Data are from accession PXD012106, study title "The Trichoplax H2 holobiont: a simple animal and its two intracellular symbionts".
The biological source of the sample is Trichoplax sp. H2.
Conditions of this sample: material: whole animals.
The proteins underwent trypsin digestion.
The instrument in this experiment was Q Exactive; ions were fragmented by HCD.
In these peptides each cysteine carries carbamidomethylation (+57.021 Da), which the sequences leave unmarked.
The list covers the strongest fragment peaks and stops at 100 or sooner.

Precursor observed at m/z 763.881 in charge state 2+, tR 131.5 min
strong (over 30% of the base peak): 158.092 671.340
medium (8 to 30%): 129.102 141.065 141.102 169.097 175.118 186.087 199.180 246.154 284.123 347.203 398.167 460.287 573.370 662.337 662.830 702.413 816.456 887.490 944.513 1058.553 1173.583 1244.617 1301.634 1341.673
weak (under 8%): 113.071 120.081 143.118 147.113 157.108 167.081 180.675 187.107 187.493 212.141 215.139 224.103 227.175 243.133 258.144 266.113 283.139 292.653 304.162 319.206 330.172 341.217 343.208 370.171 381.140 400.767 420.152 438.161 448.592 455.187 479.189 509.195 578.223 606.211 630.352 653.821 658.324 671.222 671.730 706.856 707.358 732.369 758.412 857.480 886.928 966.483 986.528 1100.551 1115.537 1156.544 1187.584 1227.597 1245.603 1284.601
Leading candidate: NAPADNGANELLTAR, 99%
Modified residues: none | Chemical formula: C62H103N21O24 | Calculated mass: 1525.7485 Da | Source protein: Receptor expression-enhancing protein (TRIADDRAFT_37376, B3RSD9) | Protein positions: 18-32 | Cleavage: one end was not made by the enzyme | Order not shown by the fragments: none
Fragment ions:
* 141.102 = int AP-CO
* 157.108 = y1-H2O
* 158.092 = a2
* 169.097 = int AP
* 175.118 = y1
* 186.087 = b2
* 199.180 = int LL-CO
* 215.139 = int LT
* 227.175 = int LL
* 243.133 = int EL
* 246.154 = y2
* 266.113 = b3-NH3
* 283.139 = b3
* 284.123 = int PAD
* 330.172 = y3-NH3
* 347.203 = y3
* 398.167 = int PADN
* 455.187 = int PADNG
* 460.287 = y4
* 573.370 = y5
* 662.337 = y13-H2O++
* 662.830 = y13-NH3++
* 671.340 = y13++
* 702.413 = y6
* 706.856 = y14++
* 707.358 = y14++ isotope
* 816.456 = y7
* 887.490 = y8
* 944.513 = y9
* 1058.553 = y10
* 1173.583 = y11
* 1227.597 = y12-NH3
* 1244.617 = y12
* 1341.673 = y13